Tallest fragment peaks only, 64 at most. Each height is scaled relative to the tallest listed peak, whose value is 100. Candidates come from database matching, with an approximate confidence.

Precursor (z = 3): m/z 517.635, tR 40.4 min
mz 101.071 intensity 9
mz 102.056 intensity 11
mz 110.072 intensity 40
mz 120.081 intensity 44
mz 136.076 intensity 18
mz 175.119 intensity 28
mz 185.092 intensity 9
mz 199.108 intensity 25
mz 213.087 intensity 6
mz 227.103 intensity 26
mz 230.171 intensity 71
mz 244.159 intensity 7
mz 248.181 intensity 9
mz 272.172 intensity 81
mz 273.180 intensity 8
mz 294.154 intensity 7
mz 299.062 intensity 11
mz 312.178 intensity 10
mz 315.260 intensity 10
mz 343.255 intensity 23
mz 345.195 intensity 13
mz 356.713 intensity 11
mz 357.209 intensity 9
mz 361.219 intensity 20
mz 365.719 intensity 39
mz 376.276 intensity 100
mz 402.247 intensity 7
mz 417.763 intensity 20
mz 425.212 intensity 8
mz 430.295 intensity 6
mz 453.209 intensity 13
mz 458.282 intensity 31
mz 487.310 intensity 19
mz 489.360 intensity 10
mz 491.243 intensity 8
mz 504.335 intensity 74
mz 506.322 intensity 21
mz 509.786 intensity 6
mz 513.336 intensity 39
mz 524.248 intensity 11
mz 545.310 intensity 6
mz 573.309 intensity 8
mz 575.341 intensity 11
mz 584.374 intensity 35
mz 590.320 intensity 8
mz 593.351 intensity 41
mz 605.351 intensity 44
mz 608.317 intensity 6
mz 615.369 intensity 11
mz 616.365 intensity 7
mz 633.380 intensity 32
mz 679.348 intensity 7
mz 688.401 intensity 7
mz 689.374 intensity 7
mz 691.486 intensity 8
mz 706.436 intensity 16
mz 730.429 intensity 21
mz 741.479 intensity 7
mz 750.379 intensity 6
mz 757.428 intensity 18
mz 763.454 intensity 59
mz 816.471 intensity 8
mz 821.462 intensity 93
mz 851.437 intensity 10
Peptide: [TMT6plex]-LYSLDPEQK[TMT6plex]
Assignment confidence: very strong
Theoretical neutral mass: 1549.8758 Da
Share of listed intensity explained: 46%
Bond coverage: 8 of 8
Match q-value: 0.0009
From protein: AP-3 complex subunit beta (Ap3b1, A0ABK0LIE5)
Taxon: Rattus norvegicus
Peak annotations:
immonium Q	101.071
immonium E	102.056
immonium Y	136.076
intact tag	230.171
y2-NH3^2	244.159
a1	315.260
b1	343.255
y4-H2O^2	356.713
y4-NH3^2	357.209
y4^2	365.719
y1	376.276
y2-NH3	487.310
y2	504.335
b2	506.322
b3-H2O	575.341
b3	593.351
y3-H2O	615.369
y3	633.380
b4	706.436
y4	730.429
b5	821.462

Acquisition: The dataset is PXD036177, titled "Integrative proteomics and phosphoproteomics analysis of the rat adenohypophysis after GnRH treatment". Source organism: Rattus norvegicus. Sample conditions: material: adenohypophysis; multiplexed conditions: negative control and GnRH (gonadorelin) treated. The peptides come from proteins digested with trypsin. How were the spectra acquired? On Q Exactive HF, using HCD.